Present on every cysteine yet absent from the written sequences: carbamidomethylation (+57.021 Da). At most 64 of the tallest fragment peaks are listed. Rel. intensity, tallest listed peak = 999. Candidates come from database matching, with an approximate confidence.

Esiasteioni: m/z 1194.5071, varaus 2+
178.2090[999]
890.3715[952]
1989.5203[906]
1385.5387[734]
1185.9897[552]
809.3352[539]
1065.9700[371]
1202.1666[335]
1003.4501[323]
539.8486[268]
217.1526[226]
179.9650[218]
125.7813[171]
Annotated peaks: y8 = 809.3352; y13 = 1385.5387; b8 = 890.3715; b9 = 1003.4501; prec-17^2+ = 1185.9897
Likeliest peptide: (-17.03)-QVAENNHNLGIDCMGTGSNDMK (tentative)
Measured neutral mass: 2387.000 Da

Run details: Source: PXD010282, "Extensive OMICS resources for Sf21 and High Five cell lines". The study covers Spodoptera frugiperda and Trichoplusia ni. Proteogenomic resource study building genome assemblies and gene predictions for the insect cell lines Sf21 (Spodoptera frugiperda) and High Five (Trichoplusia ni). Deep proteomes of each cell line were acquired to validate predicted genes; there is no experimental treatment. Recorded for this sample: strain: High Five; material: cells; extract: tryptic peptides, high pH reversed-phase prefractionated; method: MaxQuant Andromeda peak list, HCD FTMS. Protein cleavage by trypsin. Processing: isotope clusters collapsed and converted to charge 1; other peaks left as measured.